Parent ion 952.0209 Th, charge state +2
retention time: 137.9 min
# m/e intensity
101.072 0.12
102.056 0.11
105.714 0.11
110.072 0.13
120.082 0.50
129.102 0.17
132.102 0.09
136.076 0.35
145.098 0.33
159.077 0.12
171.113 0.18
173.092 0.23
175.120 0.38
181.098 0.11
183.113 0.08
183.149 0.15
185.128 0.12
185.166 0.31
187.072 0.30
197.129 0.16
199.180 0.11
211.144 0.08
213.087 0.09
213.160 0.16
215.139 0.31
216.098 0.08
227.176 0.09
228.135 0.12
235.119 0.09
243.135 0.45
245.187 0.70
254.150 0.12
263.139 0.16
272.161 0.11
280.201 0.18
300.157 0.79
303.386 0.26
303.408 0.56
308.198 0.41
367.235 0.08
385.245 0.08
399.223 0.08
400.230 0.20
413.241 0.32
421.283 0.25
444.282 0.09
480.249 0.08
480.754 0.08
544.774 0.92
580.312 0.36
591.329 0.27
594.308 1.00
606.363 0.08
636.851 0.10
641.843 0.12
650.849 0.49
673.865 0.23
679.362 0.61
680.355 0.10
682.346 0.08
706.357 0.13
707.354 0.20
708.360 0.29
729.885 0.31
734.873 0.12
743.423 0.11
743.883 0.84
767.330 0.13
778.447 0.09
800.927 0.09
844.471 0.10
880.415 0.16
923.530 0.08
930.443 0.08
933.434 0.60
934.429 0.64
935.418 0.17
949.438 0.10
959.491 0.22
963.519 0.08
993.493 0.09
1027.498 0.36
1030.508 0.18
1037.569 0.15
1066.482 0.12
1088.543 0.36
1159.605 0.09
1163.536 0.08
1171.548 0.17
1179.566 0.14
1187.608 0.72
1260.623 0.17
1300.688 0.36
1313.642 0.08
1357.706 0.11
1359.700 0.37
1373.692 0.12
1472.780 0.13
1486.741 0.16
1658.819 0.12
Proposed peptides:
1. TAPPILGQHTDEVLGELL, 0.80
Measured neutral mass: 1902.027 Da
Ion assignments: 101.072 = Imm-Q, 102.056 = Imm-E, 110.072 = Imm-H, 132.102 = y1, 145.098 = a2, 173.092 = b2, 227.176 = y2-H2O, 245.187 = y2, 413.241 = y4-H2O, 680.355 = b13++, 778.447 = b8, 1260.623 = b12, 1359.700 = b13, 1472.780 = b14

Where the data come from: The sample material stems from Drosophila melanogaster. Proteins were subjected to digestion with trypsin. Acquired with HCD fragmentation.